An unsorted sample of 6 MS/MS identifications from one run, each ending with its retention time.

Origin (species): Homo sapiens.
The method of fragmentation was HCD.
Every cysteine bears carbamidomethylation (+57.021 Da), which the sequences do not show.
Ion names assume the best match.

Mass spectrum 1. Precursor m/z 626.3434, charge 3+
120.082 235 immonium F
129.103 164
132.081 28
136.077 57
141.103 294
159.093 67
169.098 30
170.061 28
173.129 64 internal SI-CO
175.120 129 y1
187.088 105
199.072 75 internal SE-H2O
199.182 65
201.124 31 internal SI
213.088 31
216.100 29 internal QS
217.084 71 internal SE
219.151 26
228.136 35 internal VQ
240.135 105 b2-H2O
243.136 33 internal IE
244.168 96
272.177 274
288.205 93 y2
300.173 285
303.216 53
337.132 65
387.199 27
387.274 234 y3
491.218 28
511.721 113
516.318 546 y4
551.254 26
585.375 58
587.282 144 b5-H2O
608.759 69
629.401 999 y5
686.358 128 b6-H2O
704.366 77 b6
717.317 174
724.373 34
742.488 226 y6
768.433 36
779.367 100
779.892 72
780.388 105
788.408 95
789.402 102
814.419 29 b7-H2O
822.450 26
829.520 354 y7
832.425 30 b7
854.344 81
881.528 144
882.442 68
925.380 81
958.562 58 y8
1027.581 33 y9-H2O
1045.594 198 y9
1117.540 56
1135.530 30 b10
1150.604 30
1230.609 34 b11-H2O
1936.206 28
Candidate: EKEAFVQSESIIEVLR, 0.99
Recorded at 48.8 min

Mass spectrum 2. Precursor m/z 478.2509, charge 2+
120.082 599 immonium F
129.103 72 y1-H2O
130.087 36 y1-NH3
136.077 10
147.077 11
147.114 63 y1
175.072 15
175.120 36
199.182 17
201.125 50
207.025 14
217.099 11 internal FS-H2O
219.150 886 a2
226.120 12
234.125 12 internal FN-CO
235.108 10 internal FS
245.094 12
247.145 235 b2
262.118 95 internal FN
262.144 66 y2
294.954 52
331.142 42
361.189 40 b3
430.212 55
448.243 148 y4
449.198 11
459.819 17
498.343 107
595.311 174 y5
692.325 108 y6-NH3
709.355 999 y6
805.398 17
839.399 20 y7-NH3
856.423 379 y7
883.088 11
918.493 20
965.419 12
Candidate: VFNFSVDK, 0.99
Recorded at 38.7 min

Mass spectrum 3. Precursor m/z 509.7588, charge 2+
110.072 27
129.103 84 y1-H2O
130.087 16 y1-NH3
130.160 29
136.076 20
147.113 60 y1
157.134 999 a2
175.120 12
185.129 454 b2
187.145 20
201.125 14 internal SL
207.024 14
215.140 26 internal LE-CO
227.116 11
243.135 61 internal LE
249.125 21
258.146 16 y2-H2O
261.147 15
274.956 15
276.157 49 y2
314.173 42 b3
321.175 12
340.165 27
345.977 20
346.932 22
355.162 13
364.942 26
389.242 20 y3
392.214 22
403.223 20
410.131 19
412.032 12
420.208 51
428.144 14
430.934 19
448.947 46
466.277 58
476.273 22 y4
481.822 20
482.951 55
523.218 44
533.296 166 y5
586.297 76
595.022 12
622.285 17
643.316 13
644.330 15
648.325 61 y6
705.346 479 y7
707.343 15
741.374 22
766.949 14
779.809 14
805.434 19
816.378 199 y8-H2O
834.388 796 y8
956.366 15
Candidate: ALEGDGSLEK, 0.99
Recorded at 17.3 min

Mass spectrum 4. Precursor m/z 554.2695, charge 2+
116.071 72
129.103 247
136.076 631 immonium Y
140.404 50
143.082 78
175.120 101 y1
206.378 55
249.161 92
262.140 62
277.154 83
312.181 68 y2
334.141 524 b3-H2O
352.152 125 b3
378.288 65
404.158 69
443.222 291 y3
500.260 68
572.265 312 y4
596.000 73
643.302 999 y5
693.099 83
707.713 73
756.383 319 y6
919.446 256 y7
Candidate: STYLAEMHR, 0.99
Recorded at 30.0 min

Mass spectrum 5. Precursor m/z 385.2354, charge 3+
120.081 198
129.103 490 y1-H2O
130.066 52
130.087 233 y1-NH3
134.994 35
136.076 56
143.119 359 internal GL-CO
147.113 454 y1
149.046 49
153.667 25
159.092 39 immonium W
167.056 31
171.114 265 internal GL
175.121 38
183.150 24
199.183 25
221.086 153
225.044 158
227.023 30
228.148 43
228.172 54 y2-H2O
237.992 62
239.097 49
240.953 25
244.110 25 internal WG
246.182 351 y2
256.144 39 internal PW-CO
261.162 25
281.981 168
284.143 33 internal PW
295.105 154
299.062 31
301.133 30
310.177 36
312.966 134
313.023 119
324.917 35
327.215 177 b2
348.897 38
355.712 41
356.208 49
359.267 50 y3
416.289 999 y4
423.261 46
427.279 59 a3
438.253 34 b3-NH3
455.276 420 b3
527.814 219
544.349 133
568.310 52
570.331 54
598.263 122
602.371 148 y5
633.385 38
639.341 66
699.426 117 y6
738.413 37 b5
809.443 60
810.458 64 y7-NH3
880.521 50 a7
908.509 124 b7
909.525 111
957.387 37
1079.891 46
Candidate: [+42.0106]-RKQPWGLVK, 0.99
Recorded at 34.7 min

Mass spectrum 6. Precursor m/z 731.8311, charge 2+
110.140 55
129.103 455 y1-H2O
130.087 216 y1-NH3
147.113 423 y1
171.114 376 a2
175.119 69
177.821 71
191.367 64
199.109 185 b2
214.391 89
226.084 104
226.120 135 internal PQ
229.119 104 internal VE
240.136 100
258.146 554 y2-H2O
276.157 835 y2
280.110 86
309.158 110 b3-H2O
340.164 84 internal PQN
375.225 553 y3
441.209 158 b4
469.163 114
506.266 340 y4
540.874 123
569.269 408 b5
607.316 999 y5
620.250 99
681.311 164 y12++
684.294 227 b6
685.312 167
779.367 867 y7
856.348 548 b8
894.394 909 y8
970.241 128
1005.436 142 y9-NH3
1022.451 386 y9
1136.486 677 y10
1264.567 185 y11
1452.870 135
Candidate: TPQNQDGDTMVEK, 0.99
Recorded at 16.1 min